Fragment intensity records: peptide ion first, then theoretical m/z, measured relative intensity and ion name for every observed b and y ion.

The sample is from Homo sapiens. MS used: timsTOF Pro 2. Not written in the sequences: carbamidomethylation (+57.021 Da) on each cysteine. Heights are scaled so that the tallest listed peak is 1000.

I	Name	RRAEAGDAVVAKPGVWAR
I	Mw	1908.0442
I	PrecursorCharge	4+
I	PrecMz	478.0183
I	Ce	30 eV
m/z (Th)	rel_int	assignment
343.193	212	y6++
378.691	1000	b7++
414.210	459	b8++
432.235	225	y3
463.744	459	b9++
513.278	247	b10++
531.304	43	y4
584.326	100	b5
588.325	281	y5
685.378	190	y6
756.375	173	b7
827.412	87	b8
884.510	52	y8

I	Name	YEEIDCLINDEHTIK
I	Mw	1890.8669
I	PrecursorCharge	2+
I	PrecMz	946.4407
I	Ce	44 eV
m/z (Th)	rel_int	assignment
260.197	471	y2
293.113	1000	b2
422.156	676	b3
498.303	431	y4
535.240	569	b4
627.346	373	y5
650.267	471	b5
810.297	402	b6
856.416	549	y7
923.382	108	b7
969.500	108	y8
1036.466	98	b8
1082.584	118	y9
1242.615	255	y10
1357.642	265	y11
1470.726	441	y12
1599.768	98	y13

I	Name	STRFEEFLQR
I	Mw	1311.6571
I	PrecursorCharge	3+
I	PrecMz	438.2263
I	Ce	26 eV
m/z (Th)	rel_int	assignment
303.178	519	y2
345.188	240	b3
411.211	394	y6++
416.262	923	y3
492.257	673	b4
563.330	231	y4
613.320	1000	y9++
621.299	212	b5
692.373	212	y5
750.342	471	b6

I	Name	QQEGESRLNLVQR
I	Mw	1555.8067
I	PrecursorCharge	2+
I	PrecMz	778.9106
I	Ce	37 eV
m/z (Th)	rel_int	assignment
257.124	677	b2
386.167	1000	b3
402.246	473	y3
515.330	677	y4
572.231	441	b5
629.373	656	y5
742.457	108	y6
815.364	280	b7
1155.575	237	b10
1171.654	108	y10
1254.644	365	b11
1382.702	108	b12

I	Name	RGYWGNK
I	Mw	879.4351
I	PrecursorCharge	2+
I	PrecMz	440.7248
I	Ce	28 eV
m/z (Th)	rel_int	assignment
318.177	512	y3
377.193	262	b3
563.273	833	b4
620.294	1000	b5
667.320	119	y5
724.341	607	y6
734.337	810	b6

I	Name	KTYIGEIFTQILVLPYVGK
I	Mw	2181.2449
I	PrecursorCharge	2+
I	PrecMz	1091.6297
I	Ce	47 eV
m/z (Th)	rel_int	assignment
303.203	536	y3
393.213	290	b3
466.266	609	y4
506.297	594	b4
563.319	1000	y5
676.403	304	y6
692.361	507	b6
775.471	348	y7
805.445	319	b7
888.555	449	y8
952.514	406	b8
1001.639	174	y9
1129.698	449	y10
1230.746	594	y11
1294.704	145	b11
1377.814	841	y12
1407.788	580	b12
1506.857	812	b13
1619.941	145	y14
1676.962	145	y15

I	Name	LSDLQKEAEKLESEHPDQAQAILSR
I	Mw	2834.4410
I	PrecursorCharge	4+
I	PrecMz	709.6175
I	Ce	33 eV
m/z (Th)	rel_int	assignment
316.150	496	b3
375.235	406	y3
429.234	946	b4
488.319	459	y4
549.799	775	y10++
557.293	1000	b5
559.356	288	y5
571.806	775	b10++
618.328	793	y11++
628.348	99	b11++
687.415	126	y6
692.870	441	b12++
726.365	198	y13++
758.452	631	y7
790.887	478	y14++
847.429	306	y15++
869.436	216	b15++
886.510	469	y8
975.998	216	y17++
1011.516	423	y18++
1014.510	766	b9
1039.505	478	b18++
1075.024	613	b19++
1098.590	207	y10
1140.085	207	y20++
1231.114	126	b22++

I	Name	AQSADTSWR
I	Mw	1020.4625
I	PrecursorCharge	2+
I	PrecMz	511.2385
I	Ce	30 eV
m/z (Th)	rel_int	assignment
361.198	222	y2
549.278	1000	y4
664.305	633	y5
735.342	567	y6
822.374	578	y7

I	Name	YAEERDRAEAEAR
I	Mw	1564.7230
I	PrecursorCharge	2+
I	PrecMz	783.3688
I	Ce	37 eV
m/z (Th)	rel_int	assignment
246.156	348	y2
446.236	1000	y4
575.278	435	y5
646.315	464	y6
649.294	855	b5
764.321	725	b6
802.417	725	y7
920.422	159	b7
1120.502	159	b9
1320.582	783	b11

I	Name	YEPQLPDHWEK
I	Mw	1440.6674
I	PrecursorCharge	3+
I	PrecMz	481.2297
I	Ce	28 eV
m/z (Th)	rel_int	assignment
276.155	287	y2
293.113	598	b2
462.235	1000	y3
462.732	230	y7++
518.225	126	b4
599.294	494	y4
714.321	241	y5
811.373	138	y6
924.457	425	y7
980.447	517	b8

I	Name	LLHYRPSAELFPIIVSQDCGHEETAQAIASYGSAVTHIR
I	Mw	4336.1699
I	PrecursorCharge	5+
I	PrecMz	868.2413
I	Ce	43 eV
m/z (Th)	rel_int	assignment
263.658	585	y4++
364.234	667	b3
425.262	450	y3
502.270	1000	y9++
526.310	261	y4
534.285	1000	b9++
545.786	585	y10++
581.304	423	y11++
590.827	838	b10++
625.378	90	y5
664.362	360	b11++
683.399	90	b5
696.415	225	y6
712.888	522	b12++
769.430	369	b13++
783.447	90	y7
823.436	252	y16++
840.469	729	y8
1003.532	514	y9
1067.563	288	b9
1090.564	378	y10
1161.601	469	y11
1180.647	99	b10
1327.716	414	b11
1344.128	99	y25++
1345.722	99	y13
1432.705	406	b25++

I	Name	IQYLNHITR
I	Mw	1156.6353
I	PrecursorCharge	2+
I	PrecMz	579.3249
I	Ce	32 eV
m/z (Th)	rel_int	assignment
242.150	614	b2
389.251	636	y3
405.213	773	b3
526.310	1000	y4
640.353	477	y5
753.437	273	y6
769.399	250	b6
916.500	227	y7
1044.558	1000	y8

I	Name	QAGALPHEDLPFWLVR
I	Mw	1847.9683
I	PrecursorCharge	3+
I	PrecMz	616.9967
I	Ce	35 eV
m/z (Th)	rel_int	assignment
387.271	468	y3
409.240	486	y6++
565.285	119	b11++
573.351	1000	y4
656.346	440	y10++
704.872	670	y11++
720.419	459	y5
761.414	275	y12++
788.401	92	b14++
817.472	523	y6
919.427	293	b9
930.556	477	y7
1045.583	101	y8
1174.625	248	y9
1311.684	211	y10
1408.737	92	y11

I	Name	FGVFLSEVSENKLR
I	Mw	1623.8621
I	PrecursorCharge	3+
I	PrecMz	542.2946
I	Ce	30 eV
m/z (Th)	rel_int	assignment
304.166	167	b3
530.341	875	y4
531.283	431	y9++
587.825	139	y10++
659.383	986	y5
661.359	986	y11++
710.893	889	y12++
746.416	444	y6
845.484	1000	y7
974.527	278	y8
1061.559	153	y9
1174.643	306	y10